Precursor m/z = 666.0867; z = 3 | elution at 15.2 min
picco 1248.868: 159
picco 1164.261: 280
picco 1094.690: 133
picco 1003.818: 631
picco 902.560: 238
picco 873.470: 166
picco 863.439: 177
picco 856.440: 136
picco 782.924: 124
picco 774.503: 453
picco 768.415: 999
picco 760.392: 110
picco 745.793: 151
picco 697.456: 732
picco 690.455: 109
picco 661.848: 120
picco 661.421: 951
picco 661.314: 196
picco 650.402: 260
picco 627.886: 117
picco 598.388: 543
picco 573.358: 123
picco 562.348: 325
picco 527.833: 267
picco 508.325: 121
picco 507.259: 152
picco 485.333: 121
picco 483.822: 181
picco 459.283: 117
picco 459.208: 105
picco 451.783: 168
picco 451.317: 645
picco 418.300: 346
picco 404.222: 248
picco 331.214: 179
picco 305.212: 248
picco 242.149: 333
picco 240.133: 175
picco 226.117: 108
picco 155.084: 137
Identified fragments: 242.15 is internal LQ; 305.21 is whole tag; 418.30 is b1; 451.32 is y1; 562.35 is b3; 598.39 is y2; 661.42 is b4; 697.46 is y3; 774.50 is b5; 902.56 is b6; 1094.69 is y7
Ranking:
* (+304.21)-ISGVLQLGNIVFK(+304.21): 0.99
PTMs: a TMTpro tag on the N-terminus and a TMTpro tag on K13
Calculated monoisotopic mass: 1995.2378 Da
Intensity explained: 45%
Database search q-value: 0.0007
Species: Homo sapiens
Specificity: one end was not made by the enzyme

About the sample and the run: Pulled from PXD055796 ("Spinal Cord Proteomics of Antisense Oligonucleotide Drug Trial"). The sample analysed here came from Homo sapiens. Sample conditions: run type: fraction series; material: spinal cord tissue; extract: high-pH reversed-phase peptide fraction; fraction: 58. The digest was prepared with trypsin. Fragmentation by HCD; spectra measured on Orbitrap Astral.